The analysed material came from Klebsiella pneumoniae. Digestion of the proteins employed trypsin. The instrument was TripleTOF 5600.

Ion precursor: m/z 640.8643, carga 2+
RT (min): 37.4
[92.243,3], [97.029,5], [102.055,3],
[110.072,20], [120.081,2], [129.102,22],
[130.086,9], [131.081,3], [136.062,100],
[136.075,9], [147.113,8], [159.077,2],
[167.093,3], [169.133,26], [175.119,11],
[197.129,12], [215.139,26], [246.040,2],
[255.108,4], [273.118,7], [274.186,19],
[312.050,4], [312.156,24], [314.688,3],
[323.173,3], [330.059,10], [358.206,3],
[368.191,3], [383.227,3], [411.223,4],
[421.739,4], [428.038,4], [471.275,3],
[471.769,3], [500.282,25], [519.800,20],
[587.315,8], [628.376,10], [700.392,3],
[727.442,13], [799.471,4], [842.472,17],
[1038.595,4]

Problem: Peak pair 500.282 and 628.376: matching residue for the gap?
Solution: Spacing 128.094 -> lysine (K), residue mass 128.095.

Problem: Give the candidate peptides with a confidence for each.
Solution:
1. EIPVDVKPEVR (prob. 99%)

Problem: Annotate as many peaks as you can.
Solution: 215.14 (a2), 500.28 (y4), 312.16 (int. PVD), 519.80 (y9²⁺), 274.19 (y2), 842.47 (y7), 727.44 (y6), 175.12 (y1), 628.38 (y5), 421.74 (y7²⁺), 1038.60 (y9), 411.22 (int. PVDV), 471.28 (y8²⁺), 102.06 (a1), 314.69 (y5²⁺)

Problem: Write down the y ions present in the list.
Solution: y1, y2, y4, y5, y6, y7, y8 and y9.

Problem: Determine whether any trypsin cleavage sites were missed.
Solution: There are none.

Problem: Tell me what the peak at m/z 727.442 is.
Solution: The ion at m/z 727.442 is y6, corresponding to the last 6 residues (VKPEVR), charge 1+.

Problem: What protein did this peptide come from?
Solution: Autonomous glycyl radical cofactor (grcA, A6TCJ1), residues 56 to 66.